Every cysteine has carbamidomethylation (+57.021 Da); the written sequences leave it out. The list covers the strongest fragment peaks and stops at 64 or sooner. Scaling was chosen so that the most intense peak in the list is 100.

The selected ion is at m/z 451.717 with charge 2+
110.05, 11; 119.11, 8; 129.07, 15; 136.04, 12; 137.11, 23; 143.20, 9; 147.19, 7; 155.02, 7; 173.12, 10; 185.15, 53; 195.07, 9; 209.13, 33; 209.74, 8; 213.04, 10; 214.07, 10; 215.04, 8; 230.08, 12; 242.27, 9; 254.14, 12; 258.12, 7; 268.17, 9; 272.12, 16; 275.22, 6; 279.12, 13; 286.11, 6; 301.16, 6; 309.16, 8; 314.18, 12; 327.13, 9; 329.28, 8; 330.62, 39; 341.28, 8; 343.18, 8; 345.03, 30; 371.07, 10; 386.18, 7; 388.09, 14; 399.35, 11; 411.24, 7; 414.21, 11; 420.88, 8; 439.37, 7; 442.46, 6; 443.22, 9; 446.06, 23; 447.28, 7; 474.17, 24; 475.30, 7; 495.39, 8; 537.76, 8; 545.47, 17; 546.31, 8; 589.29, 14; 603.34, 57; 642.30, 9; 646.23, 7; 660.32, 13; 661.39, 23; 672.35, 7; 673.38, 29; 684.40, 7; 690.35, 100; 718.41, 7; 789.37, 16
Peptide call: LVTDECR[Label:13C(6)15N(4)]
Estimated probability: 0.99
Modifications: a heavy SILAC label on R7
Elemental formula: C29[13C]6H61N7[15N]4O14S
Calculated mass: 901.4203 Da
Backbone bonds with an ion: 6 of 6
Protein: Cytosolic 5'-nucleotidase 3A (NT5C3A, Q9H0P0)
Residues: 115-121
Protein's organism: Homo sapiens
Precursor neutral mass: 901.419 Da
Peak identities: y1 or a2 (185.15) | b2-H2O (195.07) | b2 (213.04) | b3 (314.18) | y2-H2O (327.13) | y2 (345.03) | b4-H2O (411.24) | y3 (474.17) | y3 13C (475.30) | y4 (589.29) | y5-H2O (672.35) | y5 (690.35) | b6 (718.41) | y6 (789.37)

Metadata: Material from Homo sapiens was analysed. Recorded for this sample: strain: HEK293 Flp-In T-REx; material: whole cell lysate; medium: SILAC DMEM high glucose with 10% dialyzed FBS; time: 72 h after siRNA transfection; silac mix: TRABD siRNA versus non-targeting siRNA. Digestion was done with trypsin. For these measurements the instrument was Orbitrap Ascend and fragmentation was done by HCD. Fragments were measured at unit resolution, so match them within 0.5 m/z.